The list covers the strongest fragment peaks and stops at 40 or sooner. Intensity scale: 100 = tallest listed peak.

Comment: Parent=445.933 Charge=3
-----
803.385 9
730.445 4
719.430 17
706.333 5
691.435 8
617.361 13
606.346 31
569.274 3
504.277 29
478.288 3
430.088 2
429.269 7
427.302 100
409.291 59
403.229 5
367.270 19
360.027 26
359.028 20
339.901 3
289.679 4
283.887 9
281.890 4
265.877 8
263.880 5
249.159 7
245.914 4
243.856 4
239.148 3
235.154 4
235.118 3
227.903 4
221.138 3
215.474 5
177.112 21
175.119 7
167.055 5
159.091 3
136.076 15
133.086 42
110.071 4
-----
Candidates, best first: {"HRLAQLLTVER": "99%"}
Modifications: none; Theoretical neutral mass: 1334.7783 Da; Bonds covered: 6 of 10; Protein: Large ribosomal subunit protein uL29 (rpmC, P73312); Position in protein: 51-61; Taxon: Synechocystis sp.; Precursor neutral mass: 1334.777 Da
Fragment annotation:
y1: 175.119
y3: 403.229
y4: 504.277
y5: 617.361
y6: 730.445
b4: 478.288
b5: 606.346
b6: 719.430
a6: 691.435
imm(H): 110.071

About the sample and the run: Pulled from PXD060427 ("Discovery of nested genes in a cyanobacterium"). organism=Synechocystis sp. PCC 6803. Conditions of this sample: strain: PCC 6803 wild type; material: cells; genotype: wild type carrying rhamnose-inducible FLAG-tagged protein plasmid; medium: CD medium, high-density cultivation; time: 24 h after rhamnose induction; extract: anti-FLAG co-immunoprecipitation eluate. The digestion used trypsin. The instrument in this experiment was Q Exactive HF. The software merged each recognised isotope cluster into one peak at charge 1.